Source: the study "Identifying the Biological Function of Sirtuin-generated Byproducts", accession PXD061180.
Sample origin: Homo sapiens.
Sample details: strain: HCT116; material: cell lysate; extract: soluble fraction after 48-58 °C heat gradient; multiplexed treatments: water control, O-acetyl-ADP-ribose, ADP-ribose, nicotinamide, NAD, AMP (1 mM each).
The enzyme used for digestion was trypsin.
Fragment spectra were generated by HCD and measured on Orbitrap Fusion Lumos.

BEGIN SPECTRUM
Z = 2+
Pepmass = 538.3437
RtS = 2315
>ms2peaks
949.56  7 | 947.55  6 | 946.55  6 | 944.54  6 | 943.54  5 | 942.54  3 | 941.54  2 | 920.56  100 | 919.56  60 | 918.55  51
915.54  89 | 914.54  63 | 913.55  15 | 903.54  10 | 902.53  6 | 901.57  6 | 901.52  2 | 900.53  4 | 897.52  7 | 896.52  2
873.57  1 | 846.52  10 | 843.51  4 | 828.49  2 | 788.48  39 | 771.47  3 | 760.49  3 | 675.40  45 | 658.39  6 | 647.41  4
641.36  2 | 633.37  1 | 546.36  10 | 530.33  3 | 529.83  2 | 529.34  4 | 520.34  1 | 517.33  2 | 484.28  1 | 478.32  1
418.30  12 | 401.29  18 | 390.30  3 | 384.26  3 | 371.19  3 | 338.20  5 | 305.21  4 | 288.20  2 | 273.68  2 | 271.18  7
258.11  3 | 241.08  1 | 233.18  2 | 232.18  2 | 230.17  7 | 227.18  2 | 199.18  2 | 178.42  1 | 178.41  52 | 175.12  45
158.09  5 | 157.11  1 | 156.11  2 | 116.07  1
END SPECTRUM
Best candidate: (tmtpro)-LGAELIR (70%); or (tmtpro)-IGAELLR (15%); or (tmtpro)-IGAELIR (15%)
Annotation, assuming the first: y1-H2O at 157.11; y1-NH3 at 158.09; y1 at 175.12; internal-GAE at 258.11; y2-NH3 at 271.18; y2 at 288.20; tag ion at 305.21; internal-GAEL at 371.19; y3-NH3 at 384.26; a1 at 390.30; y3 at 401.29; b1 at 418.30; precursor-H2O 2+ at 529.34; precursor-NH3 2+ at 529.83; y4 at 530.33; b3 at 546.36; y6-NH3 at 641.36; a4 at 647.41; y6 at 658.39; b4 at 675.40; a5 at 760.49; b5 at 788.48; a6 at 873.57; b6 at 901.57